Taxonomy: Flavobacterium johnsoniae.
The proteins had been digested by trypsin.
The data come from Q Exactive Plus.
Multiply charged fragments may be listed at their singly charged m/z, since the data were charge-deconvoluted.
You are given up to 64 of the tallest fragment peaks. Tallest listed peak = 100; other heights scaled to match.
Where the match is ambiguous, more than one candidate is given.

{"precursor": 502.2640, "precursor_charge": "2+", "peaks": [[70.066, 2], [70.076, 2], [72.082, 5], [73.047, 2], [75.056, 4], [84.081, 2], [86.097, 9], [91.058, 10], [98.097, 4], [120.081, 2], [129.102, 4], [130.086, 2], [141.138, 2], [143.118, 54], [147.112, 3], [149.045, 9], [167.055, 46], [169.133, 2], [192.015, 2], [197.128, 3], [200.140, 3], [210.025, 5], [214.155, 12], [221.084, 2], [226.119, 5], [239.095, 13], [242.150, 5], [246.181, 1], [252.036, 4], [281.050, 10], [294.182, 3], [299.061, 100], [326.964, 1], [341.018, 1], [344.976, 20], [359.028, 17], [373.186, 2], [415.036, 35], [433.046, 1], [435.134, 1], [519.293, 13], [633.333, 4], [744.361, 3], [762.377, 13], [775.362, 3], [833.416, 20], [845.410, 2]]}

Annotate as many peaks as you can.
70.066 → immonium P
84.081 → immonium K-NH3
86.097 → immonium L/I
120.081 → immonium F
129.102 → y1-H2O
130.086 → y1-NH3
143.118 → a1
147.112 → y1
214.155 → a2
242.150 → b2
294.182 → y2
373.186 → int(PQF)
519.293 → y4
633.333 → y5
744.361 → y6-H2O
762.377 → y6
833.416 → y7

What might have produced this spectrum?
(cam)-IAENPQFK [85%]